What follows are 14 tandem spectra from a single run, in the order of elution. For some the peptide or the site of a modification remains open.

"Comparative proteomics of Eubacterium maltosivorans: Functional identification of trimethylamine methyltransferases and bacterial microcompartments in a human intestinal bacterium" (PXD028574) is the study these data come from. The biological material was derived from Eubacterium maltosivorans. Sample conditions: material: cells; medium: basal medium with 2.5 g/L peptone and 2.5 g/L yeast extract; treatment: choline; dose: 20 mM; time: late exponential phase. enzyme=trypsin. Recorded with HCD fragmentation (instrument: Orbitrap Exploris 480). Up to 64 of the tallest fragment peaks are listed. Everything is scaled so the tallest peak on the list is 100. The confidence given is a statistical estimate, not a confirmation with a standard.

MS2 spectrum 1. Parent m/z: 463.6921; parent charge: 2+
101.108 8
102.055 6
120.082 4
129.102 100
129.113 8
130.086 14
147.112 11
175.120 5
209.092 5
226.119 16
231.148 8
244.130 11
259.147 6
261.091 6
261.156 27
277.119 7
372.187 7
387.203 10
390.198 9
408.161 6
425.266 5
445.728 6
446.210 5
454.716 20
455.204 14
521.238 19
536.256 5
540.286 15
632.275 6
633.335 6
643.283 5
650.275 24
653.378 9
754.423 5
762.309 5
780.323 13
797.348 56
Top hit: unassigned
Measured neutral mass: 925.370 Da

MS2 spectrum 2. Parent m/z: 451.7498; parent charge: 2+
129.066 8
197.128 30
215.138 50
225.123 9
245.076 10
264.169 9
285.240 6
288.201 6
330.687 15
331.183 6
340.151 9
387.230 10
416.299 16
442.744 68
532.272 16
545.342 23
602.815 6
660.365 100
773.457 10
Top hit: EIDELRK
Match probability: 85%
Next best: none found
Monoisotopic mass: 901.4869 Da
Protein match: Pyruvate, phosphate dikinase (CPZ25_001755, A0A4V1GLK3)
Taxon: Eubacterium maltosivorans
Measured neutral mass: 901.485 Da
Stretches of unproven order: L5-K7
Explained peaks: a2 215.138, b2-H2O 225.123, DE internal 245.076, y4-H2O²⁺ 264.169, y5²⁺ 330.687, b3-H2O 340.151, y6²⁺ 387.230, y3 416.299, p-H2O²⁺ 442.744, y4 545.342, y5 660.365, y6 773.457

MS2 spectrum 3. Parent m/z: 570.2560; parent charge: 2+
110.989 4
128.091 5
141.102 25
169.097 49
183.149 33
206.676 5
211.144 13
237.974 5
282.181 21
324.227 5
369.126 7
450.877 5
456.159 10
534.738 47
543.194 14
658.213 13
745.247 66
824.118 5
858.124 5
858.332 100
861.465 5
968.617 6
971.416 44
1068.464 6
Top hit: no confident match
Measured neutral mass: 1138.497 Da

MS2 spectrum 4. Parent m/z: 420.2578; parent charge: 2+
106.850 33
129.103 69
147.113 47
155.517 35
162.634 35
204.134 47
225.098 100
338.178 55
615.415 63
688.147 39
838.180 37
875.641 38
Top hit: SHILNKK
Match probability: 55%
Next best: none found
Measured neutral mass: 838.501 Da
Explained peaks: y1-H2O 129.103, y1 147.113, b2 225.098, b3 338.178, y5 615.415

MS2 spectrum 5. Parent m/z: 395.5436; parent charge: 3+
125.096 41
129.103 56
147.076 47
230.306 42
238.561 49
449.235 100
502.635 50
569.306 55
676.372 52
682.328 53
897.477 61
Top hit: not identified
Measured neutral mass: 1183.609 Da

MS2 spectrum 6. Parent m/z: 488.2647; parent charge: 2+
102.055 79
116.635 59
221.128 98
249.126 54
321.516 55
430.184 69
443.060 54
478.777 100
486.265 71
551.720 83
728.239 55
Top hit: TFIQPNQK
Match probability: 45%
Next best: none found
Measured neutral mass: 974.515 Da
Explained peaks: a2 221.128, b2 249.126, y4 486.265

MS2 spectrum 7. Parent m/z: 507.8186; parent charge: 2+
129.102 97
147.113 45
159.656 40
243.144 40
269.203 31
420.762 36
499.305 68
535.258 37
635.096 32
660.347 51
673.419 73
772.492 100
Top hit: NKVKDGLIK
Match probability: 85%
Next best: none found
Monoisotopic mass: 1013.6233 Da
Protein match: Dihydrolipoyl dehydrogenase (lpdA, A0A4P9CBA1)
Taxon: Eubacterium maltosivorans
Measured neutral mass: 1013.623 Da
Stretches of unproven order: N1-K2, K4-I8
Explained peaks: y1-H2O 129.102, y1 147.113, b2 243.144, p-NH3²⁺ 499.305, y6 673.419, y7 772.492

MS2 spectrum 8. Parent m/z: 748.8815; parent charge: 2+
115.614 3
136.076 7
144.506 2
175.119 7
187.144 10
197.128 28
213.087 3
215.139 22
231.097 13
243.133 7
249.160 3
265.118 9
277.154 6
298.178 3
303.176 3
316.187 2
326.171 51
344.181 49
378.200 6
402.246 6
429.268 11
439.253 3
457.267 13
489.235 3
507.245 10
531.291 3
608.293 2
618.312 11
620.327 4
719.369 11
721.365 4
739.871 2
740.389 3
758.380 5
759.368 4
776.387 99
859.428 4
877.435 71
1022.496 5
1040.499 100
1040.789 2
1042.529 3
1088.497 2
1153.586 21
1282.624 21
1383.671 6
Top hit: no peptide assigned
Measured neutral mass: 1495.748 Da

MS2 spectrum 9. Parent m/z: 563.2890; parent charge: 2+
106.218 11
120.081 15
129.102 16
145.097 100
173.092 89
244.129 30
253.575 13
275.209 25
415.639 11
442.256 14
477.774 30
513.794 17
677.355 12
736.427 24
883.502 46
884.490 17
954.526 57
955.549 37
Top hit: unknown
Measured neutral mass: 1124.563 Da

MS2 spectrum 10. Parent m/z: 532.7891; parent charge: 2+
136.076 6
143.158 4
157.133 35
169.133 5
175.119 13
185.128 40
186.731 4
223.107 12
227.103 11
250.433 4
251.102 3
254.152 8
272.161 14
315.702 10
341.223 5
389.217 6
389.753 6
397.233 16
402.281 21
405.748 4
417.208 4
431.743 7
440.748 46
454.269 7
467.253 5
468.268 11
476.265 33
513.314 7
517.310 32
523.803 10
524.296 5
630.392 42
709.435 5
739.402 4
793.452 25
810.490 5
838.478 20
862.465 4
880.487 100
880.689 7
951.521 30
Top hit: LASYLENVR
Match probability: 30%
Next best: none found
Measured neutral mass: 1063.564 Da
Explained peaks: immonium Y 136.076, a2 157.133, y1 175.119, b2 185.128, b3-H2O 254.152, b3 272.161, b4-H2O 417.208

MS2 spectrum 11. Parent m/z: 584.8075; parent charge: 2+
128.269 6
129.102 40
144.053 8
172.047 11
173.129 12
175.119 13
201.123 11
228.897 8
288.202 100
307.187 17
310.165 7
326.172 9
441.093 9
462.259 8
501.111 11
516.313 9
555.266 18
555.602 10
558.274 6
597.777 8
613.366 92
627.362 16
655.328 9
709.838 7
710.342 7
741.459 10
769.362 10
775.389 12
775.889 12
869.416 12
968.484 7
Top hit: no reliable match
Measured neutral mass: 1167.600 Da

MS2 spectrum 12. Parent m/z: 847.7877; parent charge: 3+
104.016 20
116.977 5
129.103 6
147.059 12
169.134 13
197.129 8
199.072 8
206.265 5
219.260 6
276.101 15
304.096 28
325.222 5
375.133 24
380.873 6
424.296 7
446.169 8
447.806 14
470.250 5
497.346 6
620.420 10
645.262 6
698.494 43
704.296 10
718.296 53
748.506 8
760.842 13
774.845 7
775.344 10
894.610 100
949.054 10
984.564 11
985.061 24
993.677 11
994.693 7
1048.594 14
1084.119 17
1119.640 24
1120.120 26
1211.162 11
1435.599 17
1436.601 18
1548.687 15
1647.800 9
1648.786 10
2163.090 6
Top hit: unidentified
Measured neutral mass: 2540.341 Da

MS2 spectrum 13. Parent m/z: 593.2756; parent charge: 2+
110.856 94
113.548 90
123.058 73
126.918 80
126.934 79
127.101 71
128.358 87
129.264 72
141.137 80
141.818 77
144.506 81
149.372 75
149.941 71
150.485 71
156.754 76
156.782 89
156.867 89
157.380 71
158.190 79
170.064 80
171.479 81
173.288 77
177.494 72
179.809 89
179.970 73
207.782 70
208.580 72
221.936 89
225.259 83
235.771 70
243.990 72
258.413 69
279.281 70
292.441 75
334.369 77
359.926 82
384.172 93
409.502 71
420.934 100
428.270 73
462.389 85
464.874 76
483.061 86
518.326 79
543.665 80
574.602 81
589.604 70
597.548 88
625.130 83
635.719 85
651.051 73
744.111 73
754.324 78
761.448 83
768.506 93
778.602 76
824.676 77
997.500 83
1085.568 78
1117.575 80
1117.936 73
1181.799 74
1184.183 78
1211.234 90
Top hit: no reliable match
Measured neutral mass: 1184.537 Da

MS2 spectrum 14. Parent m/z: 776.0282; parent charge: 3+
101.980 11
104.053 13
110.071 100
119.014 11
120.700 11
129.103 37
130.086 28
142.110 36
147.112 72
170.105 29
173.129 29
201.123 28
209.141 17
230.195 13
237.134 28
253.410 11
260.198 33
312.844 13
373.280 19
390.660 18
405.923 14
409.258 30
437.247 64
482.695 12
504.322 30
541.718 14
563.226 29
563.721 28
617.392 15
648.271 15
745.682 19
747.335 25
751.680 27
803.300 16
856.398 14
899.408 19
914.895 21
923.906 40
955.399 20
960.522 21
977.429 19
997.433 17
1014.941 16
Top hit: none found
Measured neutral mass: 2325.063 Da